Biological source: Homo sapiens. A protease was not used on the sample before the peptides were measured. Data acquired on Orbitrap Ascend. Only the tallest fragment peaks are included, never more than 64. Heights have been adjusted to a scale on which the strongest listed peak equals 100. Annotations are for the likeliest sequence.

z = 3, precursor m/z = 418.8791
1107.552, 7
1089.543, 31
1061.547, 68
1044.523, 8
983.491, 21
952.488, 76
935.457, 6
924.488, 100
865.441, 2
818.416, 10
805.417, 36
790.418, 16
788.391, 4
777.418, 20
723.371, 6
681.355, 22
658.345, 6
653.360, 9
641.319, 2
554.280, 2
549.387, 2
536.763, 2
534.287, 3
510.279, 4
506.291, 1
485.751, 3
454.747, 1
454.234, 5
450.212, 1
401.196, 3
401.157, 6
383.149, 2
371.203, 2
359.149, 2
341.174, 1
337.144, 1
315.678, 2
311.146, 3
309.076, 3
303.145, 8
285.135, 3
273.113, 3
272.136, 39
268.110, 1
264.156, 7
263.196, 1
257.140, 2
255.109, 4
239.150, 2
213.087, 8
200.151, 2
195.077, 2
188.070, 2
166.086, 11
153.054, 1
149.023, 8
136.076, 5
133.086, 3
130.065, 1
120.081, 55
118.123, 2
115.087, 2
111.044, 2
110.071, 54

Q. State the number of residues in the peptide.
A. The peptide has 9 residues.

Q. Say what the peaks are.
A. y1 +F = 166.086 | y2 +H = 303.145 | y3 +F = 450.212 | y7 = 983.491 | b2 +RD = 272.136 | b3 +V = 371.203 | b4^2 +R = 264.156 | b5 +M = 658.345 | b6 +F = 805.417 | b7 +F = 952.488 | b8 +H = 1089.543 | y2-H2O = 285.135 | b2-NH3 = 255.109 | b4-NH3 = 510.279 | b5-NH3 = 641.319 | b6-NH3 = 788.391 | b7-NH3 = 935.457 | b8-NH3^2 = 536.763 | a6 = 777.418 | a7 = 924.488 | a8 = 1061.547 | int. VRMF = 534.287 | imm(H) = 110.071 | imm(F) = 120.081

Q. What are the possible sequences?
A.
#1 RDVRMFFHF: very high

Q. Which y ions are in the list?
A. y1, y2, y3 and y7.

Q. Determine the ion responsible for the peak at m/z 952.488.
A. m/z 952.488, ion b7, the first 7 residues (RDVRMFF), charge 1+.

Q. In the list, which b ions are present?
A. b2, b3, b4, b5, b6, b7 and b8.